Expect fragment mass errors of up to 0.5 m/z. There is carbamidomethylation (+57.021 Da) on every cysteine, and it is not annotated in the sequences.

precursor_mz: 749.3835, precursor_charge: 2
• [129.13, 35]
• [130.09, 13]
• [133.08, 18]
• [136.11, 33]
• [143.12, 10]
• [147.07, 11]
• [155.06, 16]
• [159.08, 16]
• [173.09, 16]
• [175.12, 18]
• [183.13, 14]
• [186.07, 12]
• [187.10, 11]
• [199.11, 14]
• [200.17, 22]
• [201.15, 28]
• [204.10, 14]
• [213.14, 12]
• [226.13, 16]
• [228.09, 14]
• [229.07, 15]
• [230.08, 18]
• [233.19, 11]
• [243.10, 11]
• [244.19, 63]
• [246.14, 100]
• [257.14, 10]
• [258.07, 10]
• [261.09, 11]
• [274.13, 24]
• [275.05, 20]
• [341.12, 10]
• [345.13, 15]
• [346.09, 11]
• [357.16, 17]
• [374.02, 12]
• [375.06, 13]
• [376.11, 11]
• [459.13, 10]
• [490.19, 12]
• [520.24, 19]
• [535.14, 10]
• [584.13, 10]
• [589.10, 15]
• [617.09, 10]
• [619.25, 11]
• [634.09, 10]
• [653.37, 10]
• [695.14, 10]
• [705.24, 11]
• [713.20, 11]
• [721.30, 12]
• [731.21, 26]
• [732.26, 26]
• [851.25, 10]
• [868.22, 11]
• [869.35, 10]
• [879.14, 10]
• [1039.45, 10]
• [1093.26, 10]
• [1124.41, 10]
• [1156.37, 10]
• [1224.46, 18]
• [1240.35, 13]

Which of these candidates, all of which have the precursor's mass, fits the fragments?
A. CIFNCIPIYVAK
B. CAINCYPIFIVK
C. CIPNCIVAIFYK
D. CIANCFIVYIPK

Option D, CIANCFIVYIPK.

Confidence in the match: 0.99
Ion assignments: {"246.14": "a2", "244.19": "y2", "129.13": "y1-H2O", "136.11": "imm Y", "732.26": "y6", "274.13": "b2", "520.24": "y4", "133.08": "a1", "1224.46": "y10", "357.16": "y3", "226.13": "y2-H2O", "345.13": "b3", "147.07": "y1", "619.25": "y5 or b5", "1124.41": "b9-NH3", "1039.45": "y8", "459.13": "b4"}